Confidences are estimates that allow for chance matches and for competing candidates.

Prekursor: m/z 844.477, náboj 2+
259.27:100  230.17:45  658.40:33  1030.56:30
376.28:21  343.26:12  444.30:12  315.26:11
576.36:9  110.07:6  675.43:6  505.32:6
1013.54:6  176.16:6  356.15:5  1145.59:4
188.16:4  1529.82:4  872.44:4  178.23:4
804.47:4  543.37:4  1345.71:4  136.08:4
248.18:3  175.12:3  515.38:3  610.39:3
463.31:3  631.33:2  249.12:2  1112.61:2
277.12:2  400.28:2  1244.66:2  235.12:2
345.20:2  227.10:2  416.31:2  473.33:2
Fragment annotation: {"int PE": 227.10, "intact tag": 230.17, "a1": 315.26, "b1": 343.26, "int PEE": 356.15, "y1": 376.28, "a2": 416.31, "b2": 444.30, "y2": 505.32, "a3": 515.38, "b3": 543.37, "y3": 576.36, "b4": 658.40, "y4": 675.43, "y5": 804.47, "b7": 1013.54, "y7": 1030.56, "b8": 1112.61, "y8": 1145.59, "y9": 1244.66, "y10": 1345.71}
Candidate: (tmt)-ITVDPEEVAEK(tmt), firm
PTMs: a TMT 6/10/11-plex tag on the N-terminus and a TMT 6/10/11-plex tag on K11
Chemical formula: C69[13C]8H128N14[15N]2O25
Monoisotopic mass: 1686.9446 Da
Bonds covered: 9 of 10
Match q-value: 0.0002
Species: Bacillus subtilis
Neutral mass: 1686.939 Da
Order taken from the database: P5-E6

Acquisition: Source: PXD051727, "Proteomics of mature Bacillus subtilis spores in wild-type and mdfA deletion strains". The sample was obtained from Bacillus subtilis PY79. The peptides come from proteins digested with trypsin. The peptides were measured on Orbitrap Fusion.